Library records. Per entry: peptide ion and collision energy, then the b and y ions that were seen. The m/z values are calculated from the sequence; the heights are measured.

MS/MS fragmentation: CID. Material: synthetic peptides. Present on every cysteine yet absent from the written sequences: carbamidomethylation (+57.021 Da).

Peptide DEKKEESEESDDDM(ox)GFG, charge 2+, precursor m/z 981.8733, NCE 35
<peaks>
373.172|2 [b3];
427.165|23 [y4];
501.267|8 [b4];
542.192|19 [y5];
596.254|3 [b10^2+];
630.309|19 [b5];
653.768|7 [b11^2+];
657.218|11 [y6];
711.281|4 [b12^2+];
759.352|37 [b6];
768.795|18 [b13^2+];
772.245|10 [y7];
795.791|17 [y14^2+];
842.312|18 [b14^2+];
846.384|18 [b7];
859.277|100 [y8];
859.839|34 [y15^2+];
870.823|27 [b15^2+];
924.360|86 [y16^2+];
944.357|48 [b16^2+];
975.427|2 [b8];
988.320|3 [y9];
1104.469|64 [b9];
1117.363|3 [y10];
1191.501|26 [b10];
1204.395|19 [y11];
1306.528|56 [b11];
1333.437|9 [y12];
1421.555|80 [b12];
1462.480|9 [y13];
1536.582|68 [b13];
1590.575|13 [y14]
</peaks>

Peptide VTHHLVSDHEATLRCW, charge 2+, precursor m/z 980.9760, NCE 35
<peaks>
338.182|6 [b3];
365.128|3 [y2];
475.241|13 [b4];
521.229|13 [y3];
588.325|25 [b5];
613.799|2 [b11^2+];
634.313|9 [y4];
637.783|2 [y10^2+];
687.394|28 [b6];
735.361|17 [y5];
743.859|7 [y12^2+];
798.916|17 [b14^2+];
806.398|24 [y6];
812.388|18 [y13^2+];
878.931|12 [b15^2+];
880.918|63 [y14^2+];
889.453|57 [b8];
931.442|19 [y15^2+];
935.440|30 [y7];
1026.512|8 [b9];
1072.499|100 [y8];
1155.554|19 [b10];
1187.526|15 [y9];
1226.591|10 [b11];
1274.558|60 [y10];
1327.639|5 [b12];
1373.627|70 [y11];
1440.723|3 [b13];
1486.711|56 [y12];
1623.770|28 [y13]
</peaks>

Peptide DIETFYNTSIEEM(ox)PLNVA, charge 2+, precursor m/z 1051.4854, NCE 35
<peaks>
303.166|2 [y3];
358.161|4 [b3];
416.250|4 [y4];
459.209|7 [b4];
513.303|37 [y5];
606.277|14 [b5];
660.339|20 [y6];
769.340|37 [b6];
789.381|20 [y7];
883.383|32 [b7];
918.424|100 [y8];
984.431|63 [b8];
1031.508|27 [y9];
1071.463|11 [b9];
1118.540|52 [y10];
1184.547|45 [b10];
1219.588|23 [y11];
1313.590|27 [b11];
1333.630|48 [y12];
1442.632|27 [b12];
1496.694|27 [y13];
1589.668|46 [b13];
1643.762|9 [y14];
1744.810|7 [y15];
1799.804|11 [b15];
1913.847|2 [b16]
</peaks>

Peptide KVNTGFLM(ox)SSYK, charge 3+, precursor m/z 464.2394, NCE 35
<peaks>
147.113|4 [y1];
199.108|2 [y3^2+];
228.171|2 [b2];
242.624|2 [y4^2+];
250.645|19 [b5^2+];
310.176|25 [y2];
316.141|13 [y5^2+];
324.179|22 [b6^2+];
342.214|3 [b3];
372.683|74 [y6^2+];
380.721|41 [b7^2+];
397.208|10 [y3];
443.261|21 [b4];
446.218|41 [y7^2+];
454.239|47 [b8^2+];
484.240|62 [y4];
497.755|4 [b9^2+];
500.283|49 [b5];
525.252|5 [y9^2+];
541.271|6 [b10^2+];
582.274|4 [y10^2+];
622.803|7 [b11^2+];
631.276|100 [y5];
647.351|97 [b6];
744.360|62 [y6];
760.435|16 [b7];
891.428|9 [y7];
907.471|1 [b8]
</peaks>

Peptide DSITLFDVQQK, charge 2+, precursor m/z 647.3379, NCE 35
<peaks>
275.171|5 [y2];
316.150|4 [b3];
382.701|2 [y6^2+];
403.230|14 [y3];
417.198|9 [b4];
439.243|1 [y7^2+];
489.766|2 [y8^2+];
502.298|17 [y4];
530.282|22 [b5];
546.308|8 [y9^2+];
589.824|2 [y10^2+];
617.325|46 [y5];
677.350|12 [b6];
764.394|100 [y6];
792.377|8 [b7];
877.478|32 [y7];
891.446|13 [b8];
978.525|44 [y8];
1019.504|6 [b9];
1091.609|1 [y9];
1147.563|7 [b10]
</peaks>

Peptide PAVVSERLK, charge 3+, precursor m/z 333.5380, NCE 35
<peaks>
130.602|4 [y2^2+];
147.113|5 [y1];
169.097|15 [b2];
208.653|6 [y3^2+];
260.197|1 [y2];
268.166|8 [b3];
316.690|5 [y5^2+];
366.224|29 [y6^2+];
367.234|5 [b4];
370.208|12 [b7^2+];
416.298|81 [y3];
426.751|5 [b8^2+];
451.277|100 [y8^2+];
545.341|4 [y4];
632.373|22 [y5];
731.441|4 [y6]
</peaks>

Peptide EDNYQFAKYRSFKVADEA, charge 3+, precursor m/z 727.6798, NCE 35
<peaks>
245.077|9 [b2];
316.666|6 [y6^2+];
334.124|3 [y3];
359.120|6 [b3];
405.162|3 [y4];
504.230|27 [y5];
511.767|11 [y9^2+];
522.183|5 [b4];
593.299|29 [y10^2+];
632.325|15 [y6];
657.346|42 [y11^2+];
658.307|18 [b10^2+];
692.865|64 [y12^2+];
701.823|21 [b11^2+];
766.399|100 [y13^2+];
775.357|21 [b12^2+];
779.393|21 [y7];
797.310|3 [b6];
830.428|94 [y14^2+];
839.405|11 [b13^2+];
866.425|14 [y8];
868.347|9 [b7];
888.939|17 [b14^2+];
911.960|53 [y15^2+];
924.457|47 [b15^2+];
968.981|44 [y16^2+];
981.971|58 [b16^2+];
996.442|3 [b8];
1026.495|6 [y17^2+];
1046.492|8 [b17^2+];
1313.685|2 [y11]
</peaks>

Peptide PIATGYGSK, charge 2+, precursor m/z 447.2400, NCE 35
<peaks>
211.144|18 [b2];
282.181|6 [b3];
291.166|1 [y3];
383.229|2 [b4];
398.714|1 [y8^2+];
511.251|6 [y5];
612.299|14 [y6];
683.336|100 [y7];
796.420|10 [y8]
</peaks>

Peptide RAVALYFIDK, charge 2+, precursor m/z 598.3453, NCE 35
<peaks>
228.146|2 [b2];
262.140|47 [y2];
327.214|2 [b3];
337.703|3 [b6^2+];
343.181|2 [y5^2+];
375.224|21 [y3];
398.251|9 [b4];
411.237|4 [b7^2+];
484.776|2 [y8^2+];
511.335|32 [b5];
520.295|4 [y9^2+];
522.292|26 [y4];
674.398|67 [b6];
685.356|11 [y5];
798.440|4 [y6];
821.467|89 [b7];
869.477|4 [y7];
934.551|100 [b8];
968.545|2 [y8];
1039.582|8 [y9];
1049.578|74 [b9]
</peaks>